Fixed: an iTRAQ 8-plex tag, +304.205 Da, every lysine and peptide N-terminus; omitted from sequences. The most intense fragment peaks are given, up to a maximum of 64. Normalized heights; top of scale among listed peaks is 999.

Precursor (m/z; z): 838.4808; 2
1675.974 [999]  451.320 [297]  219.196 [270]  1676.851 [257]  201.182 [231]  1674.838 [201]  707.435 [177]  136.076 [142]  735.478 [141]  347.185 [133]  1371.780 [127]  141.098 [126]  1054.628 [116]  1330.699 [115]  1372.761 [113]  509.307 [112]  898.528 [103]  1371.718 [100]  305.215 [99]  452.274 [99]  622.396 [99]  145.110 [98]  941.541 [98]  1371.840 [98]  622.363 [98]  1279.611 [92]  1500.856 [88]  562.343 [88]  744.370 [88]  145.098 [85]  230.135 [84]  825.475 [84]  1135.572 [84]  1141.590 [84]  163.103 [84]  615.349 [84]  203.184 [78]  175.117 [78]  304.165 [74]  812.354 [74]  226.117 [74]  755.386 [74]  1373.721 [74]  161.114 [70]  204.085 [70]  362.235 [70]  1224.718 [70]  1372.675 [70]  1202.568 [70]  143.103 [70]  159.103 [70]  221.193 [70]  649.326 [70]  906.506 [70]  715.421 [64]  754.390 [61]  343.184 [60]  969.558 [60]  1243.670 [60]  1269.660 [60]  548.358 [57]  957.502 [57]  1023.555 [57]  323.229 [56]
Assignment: FGLIYAGAQK
How sure: near certain
Alternative assignments: nothing close
Modifications: only the fixed ones | Monoisotopic mass: 1674.9919 Da | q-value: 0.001 | Protein: Phosphoserine aminotransferase (Ahy_Scaffold1g107191, A0A444WUY4) | Organism: Arachis hypogaea | Order not shown by the fragments: G7-Q9
Peak annotations:
  136.076 imm Y
  305.215 whole tag
  451.320 y1
  452.274 b1
  509.307 b2
  562.343 y2-NH3
  622.396 b3
  707.435 y4
  735.478 b4
  898.528 b5
  941.541 y6
  969.558 b6
  1054.628 y7
  1224.718 y9

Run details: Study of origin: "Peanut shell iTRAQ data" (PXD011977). The sample was prepared from Arachis hypogaea. Enzymatic digestion was performed using trypsin. The spectra were recorded on TripleTOF 5600.